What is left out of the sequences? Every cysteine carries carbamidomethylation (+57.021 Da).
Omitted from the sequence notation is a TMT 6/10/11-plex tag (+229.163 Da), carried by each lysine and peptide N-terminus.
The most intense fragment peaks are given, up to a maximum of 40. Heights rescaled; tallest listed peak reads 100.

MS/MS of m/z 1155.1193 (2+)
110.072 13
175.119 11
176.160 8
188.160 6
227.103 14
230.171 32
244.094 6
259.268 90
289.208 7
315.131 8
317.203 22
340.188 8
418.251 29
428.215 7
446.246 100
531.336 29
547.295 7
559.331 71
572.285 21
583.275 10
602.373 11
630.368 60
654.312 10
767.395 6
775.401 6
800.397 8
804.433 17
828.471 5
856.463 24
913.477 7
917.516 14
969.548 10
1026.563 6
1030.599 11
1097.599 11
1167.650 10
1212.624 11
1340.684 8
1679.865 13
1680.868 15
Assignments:
175.119 y1 +R
572.285 y4 +FYS
800.397 y6 +VE
913.477 y7 +I
1026.563 y8 +L
1097.599 y9 +A
1340.684 y11 +NE
1679.865 y14 +PEI
317.203 b1 +S
446.246 b2 +E
559.331 b3 +L
630.368 b4 +A
856.463 b6 +PE
969.548 b7 +I
1212.624 b9 +NE
289.208 a1
418.251 a2
531.336 a3
602.373 a4
828.471 a6
227.103 int(PE)
244.094 int(NE)
315.131 int(NEA)
340.188 int(PEI)
428.215 int(INEA)
583.275 int(PEINE)
654.312 int(PEINEA)
230.171 intact tag
1680.868 y14+i
Candidate peptides:
  SELAPEINEALIVEFYSR: firm
Modified residues: only the fixed ones; Theoretical neutral mass: 2308.2154 Da; Mass error: +3.8 ppm; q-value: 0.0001; Organism: Bacillus subtilis; Neutral mass: 2308.224 Da

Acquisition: The biological source of the sample is Bacillus subtilis PY79. The study asks how metabolic differentiation during sporulation, which depends on the mdfA (yjbA) gene, affects the proteome of mature Bacillus subtilis spores. Wild-type and mdfA deletion spores were labelled with two TMT10plex tags (129C and 130N), combined, and split into eight high-pH reversed-phase fractions. Recorded for this sample: strain: PY79; material: mature spores; extract: high pH reversed-phase peptide fraction; fraction: 3. Enzymatic digestion was performed using trypsin. Data acquired on Orbitrap Fusion.